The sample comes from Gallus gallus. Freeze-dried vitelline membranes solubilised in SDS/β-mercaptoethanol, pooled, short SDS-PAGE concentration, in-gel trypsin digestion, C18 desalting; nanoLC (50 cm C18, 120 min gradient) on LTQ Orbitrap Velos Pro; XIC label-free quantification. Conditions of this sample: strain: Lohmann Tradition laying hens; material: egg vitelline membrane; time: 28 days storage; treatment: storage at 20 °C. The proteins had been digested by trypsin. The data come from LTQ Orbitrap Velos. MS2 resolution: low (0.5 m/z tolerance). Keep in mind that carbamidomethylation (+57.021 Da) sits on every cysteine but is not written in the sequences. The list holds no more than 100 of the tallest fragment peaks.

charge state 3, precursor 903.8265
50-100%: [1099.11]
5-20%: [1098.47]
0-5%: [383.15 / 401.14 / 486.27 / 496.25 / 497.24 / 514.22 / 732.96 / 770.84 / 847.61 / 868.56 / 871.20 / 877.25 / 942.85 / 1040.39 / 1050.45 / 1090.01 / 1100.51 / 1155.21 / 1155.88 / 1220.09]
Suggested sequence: GLTEIPTNLPETITEIRLEQNSIK
ID confidence: 90%
PTMs: none
Molecular formula: C118H201N31O41
Precursor error: -0.7 ppm
Intensity explained: 20%
Bonds covered: 4 of 23
Protein match: Slit homolog 2 protein (SLIT2, A0A8V0Y6V4)
Location: 293-316
Observed mass: 2708.458 Da
Order not fixed by the main ion series: G1-T3, T7-K24
Peak assignments: 1098.47 -> y19(2+); 496.25 -> b5-H2O; 732.96 -> y19(3+); 514.22 -> b5; 1155.21 -> y20(2+); 1050.45 -> y18(2+); 1220.09 -> y21(2+); 401.14 -> b4; 497.24 -> b5-H2O+i